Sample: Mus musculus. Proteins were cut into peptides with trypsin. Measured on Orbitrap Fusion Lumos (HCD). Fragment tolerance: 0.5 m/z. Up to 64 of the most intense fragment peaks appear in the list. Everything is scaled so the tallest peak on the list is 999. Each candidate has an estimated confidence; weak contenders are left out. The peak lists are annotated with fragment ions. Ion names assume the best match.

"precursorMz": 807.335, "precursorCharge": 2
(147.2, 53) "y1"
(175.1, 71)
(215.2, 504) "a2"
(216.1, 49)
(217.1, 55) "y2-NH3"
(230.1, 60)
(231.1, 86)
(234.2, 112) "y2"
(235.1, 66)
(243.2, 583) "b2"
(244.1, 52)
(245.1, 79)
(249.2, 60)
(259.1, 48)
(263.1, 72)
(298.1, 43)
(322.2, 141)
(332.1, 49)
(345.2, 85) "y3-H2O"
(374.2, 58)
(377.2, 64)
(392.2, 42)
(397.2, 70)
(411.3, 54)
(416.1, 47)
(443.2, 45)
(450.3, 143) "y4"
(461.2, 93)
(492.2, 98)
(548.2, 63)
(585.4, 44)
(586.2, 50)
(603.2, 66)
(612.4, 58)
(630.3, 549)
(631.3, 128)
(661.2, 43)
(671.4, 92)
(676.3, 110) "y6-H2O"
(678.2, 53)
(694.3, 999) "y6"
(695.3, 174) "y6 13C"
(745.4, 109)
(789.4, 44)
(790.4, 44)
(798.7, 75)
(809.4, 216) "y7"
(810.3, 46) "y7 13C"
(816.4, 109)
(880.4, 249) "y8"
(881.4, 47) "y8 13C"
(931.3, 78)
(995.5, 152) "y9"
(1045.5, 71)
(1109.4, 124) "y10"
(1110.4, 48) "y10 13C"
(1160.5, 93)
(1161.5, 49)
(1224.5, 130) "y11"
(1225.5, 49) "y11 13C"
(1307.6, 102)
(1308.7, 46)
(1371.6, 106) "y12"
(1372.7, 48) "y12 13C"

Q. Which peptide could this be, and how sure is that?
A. IEFDNDADPM(+15.99)SESK
Probability: 99%

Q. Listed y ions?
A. y1, y2, y4, y6, y7, y8, y9, y10, y11 and y12.

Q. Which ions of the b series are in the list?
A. b2.

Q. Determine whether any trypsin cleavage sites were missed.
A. Count: 0.